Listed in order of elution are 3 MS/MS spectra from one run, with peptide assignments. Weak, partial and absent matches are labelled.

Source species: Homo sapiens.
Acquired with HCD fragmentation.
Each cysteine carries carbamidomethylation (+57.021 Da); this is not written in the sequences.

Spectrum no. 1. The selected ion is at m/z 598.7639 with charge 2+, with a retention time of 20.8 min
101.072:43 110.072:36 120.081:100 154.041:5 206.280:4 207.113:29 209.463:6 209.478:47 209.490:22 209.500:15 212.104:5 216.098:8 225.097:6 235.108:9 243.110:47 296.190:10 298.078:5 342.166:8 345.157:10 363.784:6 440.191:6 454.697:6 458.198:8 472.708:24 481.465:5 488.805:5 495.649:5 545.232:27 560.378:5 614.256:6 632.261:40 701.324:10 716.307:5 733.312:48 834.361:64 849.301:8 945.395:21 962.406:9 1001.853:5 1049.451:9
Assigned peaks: imm(Q) at 101.072, imm(H) at 110.072, imm(F) at 120.081, a2 at 207.113, int(SQ) at 216.098, y2-18 at 225.097, b2 at 235.108, y2 at 243.110, b3-18 at 345.157, y4-18 at 440.191, y4 at 458.198, y9-18^2+ at 472.708, y5 at 545.232, y6-18 at 614.256, y6 at 632.261, y7 at 733.312, y8 at 834.361, y9-17 at 945.395, y9 at 962.406, y10 at 1049.451
Best candidate: FSQTTSSSQHS
Chance of being right: 99%

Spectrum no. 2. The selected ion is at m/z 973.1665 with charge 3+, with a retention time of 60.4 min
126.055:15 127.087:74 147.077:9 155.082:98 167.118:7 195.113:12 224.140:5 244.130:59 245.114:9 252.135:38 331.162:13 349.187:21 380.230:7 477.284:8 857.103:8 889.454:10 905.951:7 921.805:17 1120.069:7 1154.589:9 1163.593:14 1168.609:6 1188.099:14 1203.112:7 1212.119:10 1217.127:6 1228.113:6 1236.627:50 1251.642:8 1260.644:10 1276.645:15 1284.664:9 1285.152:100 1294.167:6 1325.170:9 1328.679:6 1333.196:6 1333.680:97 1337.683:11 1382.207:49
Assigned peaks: a2 at 127.087, y1 at 147.077, b2 at 155.082, int(PP-28) at 167.118, int(PP) at 195.113, a3 at 224.140, y2 at 244.130, b3 at 252.135, y3 at 331.162, b4 at 349.187, int(PPGK) at 380.230, int(PPPGK) at 477.284, y27^3+ at 889.454, y18^2+ at 905.951, y28^3+ at 921.805, y24^2+ at 1188.099, y25-17^2+ at 1228.113, y25^2+ at 1236.627, y26-17^2+ at 1276.645, y26^2+ at 1285.152, b27^2+ at 1294.167, y27-17^2+ at 1325.170, b28-18^2+ at 1328.679, y27^2+ at 1333.680, b28^2+ at 1337.683, y28^2+ at 1382.207
Best candidate: GPPPPPPGKPQGPPPQGGRPQ[Deamidated]GPPQGQSPQ
Chance of being right: 40%
Alternatives: GPPPPPPGKPQGPPPQGGRPQGPPQ[Deamidated]GQSPQ, 25%; GPPPPPPGKPQGPPPQGGRPQGPPQGQ[Deamidated]SPQ, 20%

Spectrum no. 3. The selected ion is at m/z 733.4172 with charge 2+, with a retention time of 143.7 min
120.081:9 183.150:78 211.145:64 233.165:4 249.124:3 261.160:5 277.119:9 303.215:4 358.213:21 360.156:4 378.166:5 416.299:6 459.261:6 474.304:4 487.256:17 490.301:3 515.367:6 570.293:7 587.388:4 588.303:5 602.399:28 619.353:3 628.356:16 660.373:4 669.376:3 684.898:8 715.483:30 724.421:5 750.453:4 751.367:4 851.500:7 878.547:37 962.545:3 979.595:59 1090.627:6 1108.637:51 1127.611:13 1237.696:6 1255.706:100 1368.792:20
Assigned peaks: imm(F) at 120.081, a2 at 183.150, b2 at 211.145, int(LF-28) at 233.165, int(FE-28) at 249.124, int(LF) at 261.160, int(FE) at 277.119, y2 at 303.215, b3 at 358.213, int(FET-18) at 360.156, int(FET) at 378.166, y3 at 416.299, a4 at 459.261, b4 at 487.256, y8^2+ at 490.301, y4 at 515.367, b5-18 at 570.293, b5 at 588.303, y5 at 602.399, y10-18^2+ at 619.353, y10^2+ at 628.356, b11^2+ at 660.373, y11^2+ at 684.898, y6 at 715.483, precursor-18^2+ at 724.421, b6 at 751.367, y7 at 878.547, y8 at 979.595, y9-18 at 1090.627, y9 at 1108.637, y10-18 at 1237.696, y10 at 1255.706, y11 at 1368.792
Best candidate: PLFETYLSVLRK
Chance of being right: 90%